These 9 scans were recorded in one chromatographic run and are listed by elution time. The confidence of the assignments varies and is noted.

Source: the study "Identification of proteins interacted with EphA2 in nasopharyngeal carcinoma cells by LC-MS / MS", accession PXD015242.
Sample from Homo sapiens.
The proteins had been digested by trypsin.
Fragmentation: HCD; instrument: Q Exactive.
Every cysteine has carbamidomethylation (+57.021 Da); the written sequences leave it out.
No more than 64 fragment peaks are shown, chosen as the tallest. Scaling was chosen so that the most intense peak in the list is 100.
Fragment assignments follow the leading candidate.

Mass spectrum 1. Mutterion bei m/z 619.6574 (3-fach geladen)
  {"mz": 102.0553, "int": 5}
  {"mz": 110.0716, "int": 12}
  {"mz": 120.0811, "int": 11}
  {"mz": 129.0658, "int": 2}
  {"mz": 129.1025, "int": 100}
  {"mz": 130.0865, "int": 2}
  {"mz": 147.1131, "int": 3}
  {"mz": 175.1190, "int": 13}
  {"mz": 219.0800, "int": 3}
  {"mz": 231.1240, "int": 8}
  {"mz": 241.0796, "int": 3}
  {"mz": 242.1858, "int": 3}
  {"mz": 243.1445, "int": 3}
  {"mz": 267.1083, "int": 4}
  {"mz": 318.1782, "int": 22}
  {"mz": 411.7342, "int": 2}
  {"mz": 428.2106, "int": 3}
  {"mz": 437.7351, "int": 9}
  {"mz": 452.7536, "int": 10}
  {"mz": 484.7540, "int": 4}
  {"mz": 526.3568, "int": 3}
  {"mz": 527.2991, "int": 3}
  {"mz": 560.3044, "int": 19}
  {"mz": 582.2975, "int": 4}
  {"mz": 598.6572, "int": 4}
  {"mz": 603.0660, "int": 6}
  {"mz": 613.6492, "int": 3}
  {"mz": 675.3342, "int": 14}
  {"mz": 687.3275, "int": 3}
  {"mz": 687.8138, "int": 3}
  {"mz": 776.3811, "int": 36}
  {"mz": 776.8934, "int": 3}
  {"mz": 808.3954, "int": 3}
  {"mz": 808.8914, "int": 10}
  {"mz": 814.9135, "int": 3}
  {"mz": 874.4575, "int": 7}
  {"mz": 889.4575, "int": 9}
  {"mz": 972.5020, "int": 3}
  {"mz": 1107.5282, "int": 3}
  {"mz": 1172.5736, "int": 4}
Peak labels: y1+ +R 175.1190, y2+ +E[Methyl] 318.1782, y4+ +LE 560.3044, y5+ +D 675.3342, y6+ +T 776.3811, y7+ +I 889.4575, y9+ +AM[Oxidation] 1107.5282, y11++ +HE 687.3275, y13++ +NK 808.3954, b2+ +LK 242.1858, b8++ 484.7540, y8-CH4SO+ 972.5020, prec-H2O+++ 613.6492, immonium E 102.0553, immonium H 110.0716
Sequences that fit:
1. LKNKHEAM[Oxidation]ITDLEE[Methyl]R, 0.85
2. LKNKHEAM[Oxidation]ITDLE[Methyl]ER, 0.05

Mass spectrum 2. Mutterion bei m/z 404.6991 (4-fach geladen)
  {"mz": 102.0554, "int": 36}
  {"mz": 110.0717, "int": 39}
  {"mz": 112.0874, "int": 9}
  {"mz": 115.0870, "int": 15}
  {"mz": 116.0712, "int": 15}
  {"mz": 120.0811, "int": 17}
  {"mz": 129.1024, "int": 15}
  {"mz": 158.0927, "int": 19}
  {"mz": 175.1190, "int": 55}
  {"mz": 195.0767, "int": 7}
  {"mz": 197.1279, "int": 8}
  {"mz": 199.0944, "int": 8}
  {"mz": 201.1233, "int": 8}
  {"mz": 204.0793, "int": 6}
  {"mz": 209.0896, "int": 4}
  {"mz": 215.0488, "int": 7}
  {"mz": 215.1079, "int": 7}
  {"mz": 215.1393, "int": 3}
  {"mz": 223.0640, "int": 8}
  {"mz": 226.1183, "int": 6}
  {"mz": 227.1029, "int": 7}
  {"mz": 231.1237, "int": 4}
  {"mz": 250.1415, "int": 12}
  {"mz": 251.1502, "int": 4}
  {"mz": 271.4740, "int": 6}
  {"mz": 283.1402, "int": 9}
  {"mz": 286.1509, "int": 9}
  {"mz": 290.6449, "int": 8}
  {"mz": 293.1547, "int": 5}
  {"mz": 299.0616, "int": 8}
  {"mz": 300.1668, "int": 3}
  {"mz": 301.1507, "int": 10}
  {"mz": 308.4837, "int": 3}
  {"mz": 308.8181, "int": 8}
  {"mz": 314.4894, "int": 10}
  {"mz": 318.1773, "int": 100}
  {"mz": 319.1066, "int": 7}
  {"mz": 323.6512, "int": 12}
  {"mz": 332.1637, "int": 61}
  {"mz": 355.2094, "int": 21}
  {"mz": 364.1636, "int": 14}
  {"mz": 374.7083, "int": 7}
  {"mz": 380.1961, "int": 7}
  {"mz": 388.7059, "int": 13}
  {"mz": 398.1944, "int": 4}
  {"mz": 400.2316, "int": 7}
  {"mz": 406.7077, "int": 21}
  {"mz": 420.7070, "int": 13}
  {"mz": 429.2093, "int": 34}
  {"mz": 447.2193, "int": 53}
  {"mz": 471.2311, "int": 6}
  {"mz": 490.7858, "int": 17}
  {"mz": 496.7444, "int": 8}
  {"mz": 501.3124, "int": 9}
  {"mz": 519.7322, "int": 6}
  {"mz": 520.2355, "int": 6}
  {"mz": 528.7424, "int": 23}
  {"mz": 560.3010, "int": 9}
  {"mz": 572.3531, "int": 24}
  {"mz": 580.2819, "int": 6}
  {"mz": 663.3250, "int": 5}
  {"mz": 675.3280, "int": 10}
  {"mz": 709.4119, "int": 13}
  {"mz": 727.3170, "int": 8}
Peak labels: y1+ +R 175.1190, y2+ +E[Methyl] 318.1773, y3+ +E 447.2193, y4+ +L 560.3010, y5+ +D 675.3280, b5+ 580.2819, b5++ 290.6449, b6+ +M[Oxidation] 727.3170, b6++ 364.1636, b7++ +I 420.7070, b8++ +T 471.2311, b8+++ 314.4894, b9++ +D 528.7424, y1-NH3+ 158.0927, y2-H2O+ 300.1668, y2-NH3+ 301.1507, y3-H2O+ 429.2093, y3-H2O++ 215.1079, b2-NH3+ 226.1183, b6-CH4SO+ 663.3250, b9-H2O++ 519.7322, b9-NH3++ 520.2355, IT-H2O internal 197.1279, IT internal 215.1393, AM[Oxidation]I internal 332.1637, immonium E 102.0554, immonium H 110.0717, immonium R-NH3 112.0874
Sequences that fit:
1. NKHEAM[Oxidation]ITDLEE[Methyl]R, 0.90

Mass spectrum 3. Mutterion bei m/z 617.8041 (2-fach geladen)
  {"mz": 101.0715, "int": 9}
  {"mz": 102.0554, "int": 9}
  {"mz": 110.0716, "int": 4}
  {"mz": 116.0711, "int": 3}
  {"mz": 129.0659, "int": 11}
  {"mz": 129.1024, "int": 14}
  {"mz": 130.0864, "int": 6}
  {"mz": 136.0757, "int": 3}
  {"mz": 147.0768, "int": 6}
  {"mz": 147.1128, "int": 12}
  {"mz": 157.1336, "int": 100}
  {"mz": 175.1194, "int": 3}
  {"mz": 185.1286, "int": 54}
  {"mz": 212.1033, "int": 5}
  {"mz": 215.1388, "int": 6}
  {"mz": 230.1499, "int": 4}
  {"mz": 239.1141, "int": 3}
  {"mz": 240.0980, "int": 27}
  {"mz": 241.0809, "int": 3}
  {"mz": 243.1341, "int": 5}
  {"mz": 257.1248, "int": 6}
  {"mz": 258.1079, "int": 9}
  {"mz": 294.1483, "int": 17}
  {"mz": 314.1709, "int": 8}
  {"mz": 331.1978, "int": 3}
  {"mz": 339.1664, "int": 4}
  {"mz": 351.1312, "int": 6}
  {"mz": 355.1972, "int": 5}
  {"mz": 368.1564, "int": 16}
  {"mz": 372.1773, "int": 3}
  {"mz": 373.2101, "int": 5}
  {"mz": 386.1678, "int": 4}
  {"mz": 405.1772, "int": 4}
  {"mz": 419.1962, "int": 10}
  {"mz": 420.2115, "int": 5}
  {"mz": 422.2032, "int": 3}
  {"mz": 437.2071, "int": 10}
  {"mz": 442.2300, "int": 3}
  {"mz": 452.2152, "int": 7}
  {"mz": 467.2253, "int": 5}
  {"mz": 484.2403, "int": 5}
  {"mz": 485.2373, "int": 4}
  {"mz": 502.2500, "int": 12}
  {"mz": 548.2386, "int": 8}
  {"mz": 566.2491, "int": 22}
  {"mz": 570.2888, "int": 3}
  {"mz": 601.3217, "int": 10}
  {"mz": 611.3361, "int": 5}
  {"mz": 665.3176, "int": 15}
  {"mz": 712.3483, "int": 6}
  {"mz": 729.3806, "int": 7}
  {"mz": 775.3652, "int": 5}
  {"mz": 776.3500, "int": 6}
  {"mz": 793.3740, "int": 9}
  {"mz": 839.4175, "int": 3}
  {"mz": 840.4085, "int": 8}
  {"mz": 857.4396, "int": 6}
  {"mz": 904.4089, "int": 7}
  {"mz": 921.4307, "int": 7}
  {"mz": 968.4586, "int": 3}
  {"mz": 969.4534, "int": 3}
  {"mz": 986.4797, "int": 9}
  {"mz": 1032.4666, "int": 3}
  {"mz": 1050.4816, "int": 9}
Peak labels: y1+ +K 147.1128, y2+ +M[Oxidation] 294.1483, y3+ +E[Methyl] 437.2071, y4+ +E 566.2491, y5+ +V 665.3176, y6+ +Q 793.3740, y7+ +Q 921.4307, y8+ +E 1050.4816, b2+ +AL 185.1286, b3+ +E 314.1709, b4+ +Q 442.2300, b5+ +Q 570.2888, y1-H2O+ 129.1024, y1-NH3+ 130.0864, y2-CH4SO+ 230.1499, y3-CH4SO+ 373.2101, y3-H2O+ 419.1962, y4-CH4SO+ 502.2500, y4-H2O+ 548.2386, y5-CH4SO+ 601.3217, y6-CH4SO+ 729.3806, y6-H2O+ 775.3652, y6-NH3+ 776.3500, y7-CH4SO+ 857.4396, y7-NH3+ 904.4089, y7-H2O++ 452.2152, y8-CH4SO+ 986.4797, y8-H2O+ 1032.4666, a2+ 157.1336, LE-CO internal 215.1388, EQ-H2O internal 240.0980, LE internal 243.1341, QQ internal 257.1248, EQ internal 258.1079, EQQ-H2O internal 368.1564, VEE[Methyl] internal 372.1773, EQQ internal 386.1678, EQQV internal 485.2373, immonium Q 101.0715, immonium E 102.0554
Sequences that fit:
1. ALEQQVEE[Methyl]M[Oxidation]K, 0.90

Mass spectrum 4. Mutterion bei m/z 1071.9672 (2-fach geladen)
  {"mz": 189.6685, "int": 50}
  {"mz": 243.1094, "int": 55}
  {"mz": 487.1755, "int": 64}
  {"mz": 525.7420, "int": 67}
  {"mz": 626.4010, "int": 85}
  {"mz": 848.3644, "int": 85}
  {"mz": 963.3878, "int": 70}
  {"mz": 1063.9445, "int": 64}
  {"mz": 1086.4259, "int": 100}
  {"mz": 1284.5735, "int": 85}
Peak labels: no assignments
Sequences that fit: no peptide assigned

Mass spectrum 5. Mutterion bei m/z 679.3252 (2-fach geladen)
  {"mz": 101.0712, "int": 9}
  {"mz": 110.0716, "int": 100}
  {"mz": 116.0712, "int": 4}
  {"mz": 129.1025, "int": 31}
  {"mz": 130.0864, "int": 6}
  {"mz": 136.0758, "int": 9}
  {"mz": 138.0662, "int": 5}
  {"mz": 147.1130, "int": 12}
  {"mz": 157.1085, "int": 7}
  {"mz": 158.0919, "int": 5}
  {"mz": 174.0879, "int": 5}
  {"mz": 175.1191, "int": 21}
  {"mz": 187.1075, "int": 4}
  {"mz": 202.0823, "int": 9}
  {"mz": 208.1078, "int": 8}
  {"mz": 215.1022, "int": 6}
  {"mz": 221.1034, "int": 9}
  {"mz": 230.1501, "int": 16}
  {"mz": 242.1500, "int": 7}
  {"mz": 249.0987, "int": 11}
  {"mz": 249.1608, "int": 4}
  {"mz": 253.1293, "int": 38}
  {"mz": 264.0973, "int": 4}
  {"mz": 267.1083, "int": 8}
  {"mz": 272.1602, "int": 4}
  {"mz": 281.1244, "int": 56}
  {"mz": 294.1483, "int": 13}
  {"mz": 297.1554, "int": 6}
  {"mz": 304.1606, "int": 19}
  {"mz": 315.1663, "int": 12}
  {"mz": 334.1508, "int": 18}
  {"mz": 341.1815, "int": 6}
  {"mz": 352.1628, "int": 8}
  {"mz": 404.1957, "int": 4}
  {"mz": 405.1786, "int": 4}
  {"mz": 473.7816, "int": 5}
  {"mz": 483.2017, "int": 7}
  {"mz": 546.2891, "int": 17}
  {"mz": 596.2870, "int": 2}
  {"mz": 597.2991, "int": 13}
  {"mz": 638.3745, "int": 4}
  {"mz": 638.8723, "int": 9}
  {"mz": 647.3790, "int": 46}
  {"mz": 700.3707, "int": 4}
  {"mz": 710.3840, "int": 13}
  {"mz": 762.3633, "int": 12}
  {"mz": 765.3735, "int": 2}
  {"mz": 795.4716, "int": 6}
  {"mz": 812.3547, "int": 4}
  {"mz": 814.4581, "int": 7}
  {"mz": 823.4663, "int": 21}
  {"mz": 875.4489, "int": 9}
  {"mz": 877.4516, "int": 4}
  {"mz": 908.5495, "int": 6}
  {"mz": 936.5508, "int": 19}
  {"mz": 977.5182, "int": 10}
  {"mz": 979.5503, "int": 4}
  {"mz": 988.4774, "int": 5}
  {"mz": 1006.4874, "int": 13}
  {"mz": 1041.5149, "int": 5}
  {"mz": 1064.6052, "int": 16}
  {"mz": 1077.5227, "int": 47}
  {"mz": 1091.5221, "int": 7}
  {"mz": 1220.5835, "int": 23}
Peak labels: y1+ +R 175.1191, y2+ +E 304.1606, y4+ +LE 546.2891, y6+ +TD 762.3633, y7+ +I 875.4489, y8+ +M 1006.4874, y9+ +A 1077.5227, y10+ +E[Methyl] 1220.5835, b2+ +HE[Methyl] 281.1244, b3+ +A 352.1628, b4+ +M 483.2017, b5+ +I 596.2870, b7+ +TD 812.3547, y1-H2O+ 157.1085, y1-NH3+ 158.0919, y8-H2O+ 988.4774, b3-H2O+ 334.1508, a2+ 253.1293, E[Methyl]A-CO internal 187.1075, E[Methyl]A internal 215.1022, immonium H 110.0716
Sequences that fit:
1. HE[Methyl]AMITDLEER, 0.90

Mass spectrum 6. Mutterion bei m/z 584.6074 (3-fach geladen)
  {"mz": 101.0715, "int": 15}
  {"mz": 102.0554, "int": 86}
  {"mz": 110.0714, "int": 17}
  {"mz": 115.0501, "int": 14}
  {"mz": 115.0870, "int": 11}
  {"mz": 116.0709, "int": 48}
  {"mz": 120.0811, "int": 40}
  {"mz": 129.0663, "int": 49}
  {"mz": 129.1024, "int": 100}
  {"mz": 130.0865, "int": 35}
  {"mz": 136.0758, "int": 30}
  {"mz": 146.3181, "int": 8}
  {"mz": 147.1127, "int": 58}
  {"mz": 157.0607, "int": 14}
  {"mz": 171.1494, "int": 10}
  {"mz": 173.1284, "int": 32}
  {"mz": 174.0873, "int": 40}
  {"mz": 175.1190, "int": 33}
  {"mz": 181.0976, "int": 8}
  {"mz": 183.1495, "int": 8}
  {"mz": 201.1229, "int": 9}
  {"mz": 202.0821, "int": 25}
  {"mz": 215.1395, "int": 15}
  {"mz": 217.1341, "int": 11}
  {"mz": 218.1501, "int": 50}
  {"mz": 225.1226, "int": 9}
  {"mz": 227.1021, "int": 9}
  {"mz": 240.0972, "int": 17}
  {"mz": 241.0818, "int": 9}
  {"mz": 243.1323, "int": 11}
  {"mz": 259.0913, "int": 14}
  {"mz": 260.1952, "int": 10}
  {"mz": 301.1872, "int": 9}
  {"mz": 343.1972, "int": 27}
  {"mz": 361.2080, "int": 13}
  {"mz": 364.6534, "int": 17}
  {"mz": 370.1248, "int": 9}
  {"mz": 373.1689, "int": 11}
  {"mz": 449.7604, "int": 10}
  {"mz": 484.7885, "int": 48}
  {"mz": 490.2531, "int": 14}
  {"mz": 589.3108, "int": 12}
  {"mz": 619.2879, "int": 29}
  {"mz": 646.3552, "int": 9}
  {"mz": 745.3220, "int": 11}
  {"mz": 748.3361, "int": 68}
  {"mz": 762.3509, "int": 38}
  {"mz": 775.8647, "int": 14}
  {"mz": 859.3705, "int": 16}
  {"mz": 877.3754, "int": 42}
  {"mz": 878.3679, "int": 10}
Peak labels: y1+ +K 147.1127, y2+ +A 218.1501, y3+ +E[Methyl] 361.2080, y4+ +E 490.2531, y5+ +E 619.2879, y6+ +E 748.3361, y7+ +E 877.3754, y12++ 775.8647, b2+ +NS 202.0821, b6+ 762.3509, y1-H2O+ 129.1024, y1-NH3+ 130.0865, y2-NH3+ 201.1229, y3-H2O+ 343.1972, y7-H2O+ 859.3705, b6-NH3+ 745.3220, b6-NH3++ 373.1689, a2+ 174.0873, LE-CO internal 215.1395, LE-H2O internal 225.1226, EE-H2O internal 241.0818, LE internal 243.1323, EE internal 259.0913, immonium Q 101.0715, immonium E 102.0554, immonium F 120.0811
Sequences that fit:
1. NSFREQLEEEEE[Methyl]AK, 0.90

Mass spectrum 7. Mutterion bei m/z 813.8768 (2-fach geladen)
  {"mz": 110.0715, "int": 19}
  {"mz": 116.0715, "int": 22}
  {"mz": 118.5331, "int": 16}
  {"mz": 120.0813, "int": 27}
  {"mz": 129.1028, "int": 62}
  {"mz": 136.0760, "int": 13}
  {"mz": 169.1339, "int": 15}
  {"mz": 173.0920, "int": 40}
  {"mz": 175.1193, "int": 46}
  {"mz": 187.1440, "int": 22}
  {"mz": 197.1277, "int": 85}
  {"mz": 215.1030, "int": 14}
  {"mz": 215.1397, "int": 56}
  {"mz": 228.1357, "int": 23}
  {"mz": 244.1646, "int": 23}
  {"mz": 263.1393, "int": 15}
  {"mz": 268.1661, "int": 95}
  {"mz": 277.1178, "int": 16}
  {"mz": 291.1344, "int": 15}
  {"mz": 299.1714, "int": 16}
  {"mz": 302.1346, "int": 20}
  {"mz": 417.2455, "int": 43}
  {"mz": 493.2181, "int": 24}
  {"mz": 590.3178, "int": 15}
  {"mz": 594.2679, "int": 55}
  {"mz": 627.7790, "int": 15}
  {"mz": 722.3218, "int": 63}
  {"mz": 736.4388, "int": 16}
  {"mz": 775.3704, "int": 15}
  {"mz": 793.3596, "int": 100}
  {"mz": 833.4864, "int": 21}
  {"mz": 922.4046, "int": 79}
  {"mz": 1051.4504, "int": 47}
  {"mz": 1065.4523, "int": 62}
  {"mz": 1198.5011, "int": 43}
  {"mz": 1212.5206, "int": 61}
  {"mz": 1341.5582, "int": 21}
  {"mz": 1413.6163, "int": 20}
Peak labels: y1+ +R 175.1193, y4+ +SAC 493.2181, y5+ +T 594.2679, y6+ +Q 722.3218, y7+ +A 793.3596, y8+ +E 922.4046, y9+ +E[Methyl] 1065.4523, y10+ +F 1212.5206, y11+ +E 1341.5582, b2+ +LT 215.1397, b2-H2O+ 197.1277, b3-H2O+ 268.1661, a2+ 187.1440, TA internal 173.0920, FE[Methyl]-CO internal 263.1393, EF internal 277.1178, FE[Methyl] internal 291.1344, TAE internal 302.1346, immonium F 120.0813
Sequences that fit:
1. LTAEFE[Methyl]EAQTSACR, 0.45
2. LTAE[Methyl]FEEAQTSACR, 0.45

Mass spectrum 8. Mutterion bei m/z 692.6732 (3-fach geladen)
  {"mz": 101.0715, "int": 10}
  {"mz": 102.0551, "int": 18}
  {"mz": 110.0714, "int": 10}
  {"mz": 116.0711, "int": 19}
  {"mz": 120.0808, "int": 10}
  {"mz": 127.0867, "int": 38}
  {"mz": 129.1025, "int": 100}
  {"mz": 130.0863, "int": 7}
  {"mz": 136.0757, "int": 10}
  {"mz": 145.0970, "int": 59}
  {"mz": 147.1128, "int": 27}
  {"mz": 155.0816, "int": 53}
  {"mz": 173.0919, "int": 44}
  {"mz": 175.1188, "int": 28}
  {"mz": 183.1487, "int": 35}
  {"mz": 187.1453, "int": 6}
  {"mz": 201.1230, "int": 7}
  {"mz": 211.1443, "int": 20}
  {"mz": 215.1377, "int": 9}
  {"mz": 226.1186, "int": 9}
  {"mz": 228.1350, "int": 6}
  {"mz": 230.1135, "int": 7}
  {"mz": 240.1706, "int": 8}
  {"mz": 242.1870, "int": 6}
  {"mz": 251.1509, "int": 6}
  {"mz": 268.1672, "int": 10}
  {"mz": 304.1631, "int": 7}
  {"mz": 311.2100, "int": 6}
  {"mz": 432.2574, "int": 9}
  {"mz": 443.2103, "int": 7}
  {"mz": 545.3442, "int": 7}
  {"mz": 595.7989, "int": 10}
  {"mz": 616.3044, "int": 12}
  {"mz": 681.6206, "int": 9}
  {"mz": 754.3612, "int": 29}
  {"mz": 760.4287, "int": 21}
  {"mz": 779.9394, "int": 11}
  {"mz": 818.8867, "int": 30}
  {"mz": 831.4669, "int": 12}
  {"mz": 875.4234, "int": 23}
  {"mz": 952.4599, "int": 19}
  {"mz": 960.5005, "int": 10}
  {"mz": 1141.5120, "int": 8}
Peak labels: y1+ +R 175.1188, y2+ +E 304.1631, y3+ +K 432.2574, y4+ +L 545.3442, y6+ +SQ 760.4287, y7+ +A 831.4669, y8+ +E 960.5005, y10++ +TE 595.7989, y13++ +SSE[Methyl] 754.3612, y14++ +E 818.8867, y15++ +L 875.4234, y16+++ +P 616.3044, y17++ +G 952.4599, b2+ +TA 173.0919, b3+ +G 230.1135, b2-H2O+ 155.0816, a2+ 145.0970, PL-CO internal 183.1487, PL internal 211.1443, AGP internal 226.1186, LK internal 242.1870, GPL internal 268.1672, immonium Q 101.0715, immonium E 102.0551
Sequences that fit:
1. TAGPLESSE[Methyl]TEEASQLKER, 0.65
2. TAGPLESSETE[Methyl]EASQLKER, 0.15
3. anything else, 0.20

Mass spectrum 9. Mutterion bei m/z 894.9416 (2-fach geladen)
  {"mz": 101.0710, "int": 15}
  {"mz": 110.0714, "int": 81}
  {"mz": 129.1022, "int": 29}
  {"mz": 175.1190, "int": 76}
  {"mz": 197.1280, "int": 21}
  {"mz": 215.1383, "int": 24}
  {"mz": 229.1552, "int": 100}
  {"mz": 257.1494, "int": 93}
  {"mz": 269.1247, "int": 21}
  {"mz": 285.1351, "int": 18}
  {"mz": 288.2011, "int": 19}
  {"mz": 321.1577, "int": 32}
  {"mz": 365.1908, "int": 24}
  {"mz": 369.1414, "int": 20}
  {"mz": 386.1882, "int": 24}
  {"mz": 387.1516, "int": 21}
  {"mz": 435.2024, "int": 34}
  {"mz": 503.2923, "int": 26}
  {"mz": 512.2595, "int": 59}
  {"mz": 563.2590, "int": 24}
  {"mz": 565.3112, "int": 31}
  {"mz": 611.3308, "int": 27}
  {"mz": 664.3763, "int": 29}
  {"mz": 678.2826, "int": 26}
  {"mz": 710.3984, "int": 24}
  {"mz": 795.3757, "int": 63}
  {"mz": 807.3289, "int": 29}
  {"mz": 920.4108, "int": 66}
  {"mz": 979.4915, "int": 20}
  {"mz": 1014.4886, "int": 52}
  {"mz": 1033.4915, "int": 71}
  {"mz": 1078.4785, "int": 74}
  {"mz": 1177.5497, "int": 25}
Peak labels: y1+ +R 175.1190, y10+ 1078.4785, y11+ +V 1177.5497, b4+ 365.1908, b5+ +F 512.2595, b6+ +V 611.3308, b7+ +V 710.3984, y10-CH4SO+ 1014.4886, immonium H 110.0714
Sequences that fit:
1. GGLHFVVPSVEGSM[Oxidation]AER via the M+1 peak, 0.85
2. anything else, 0.15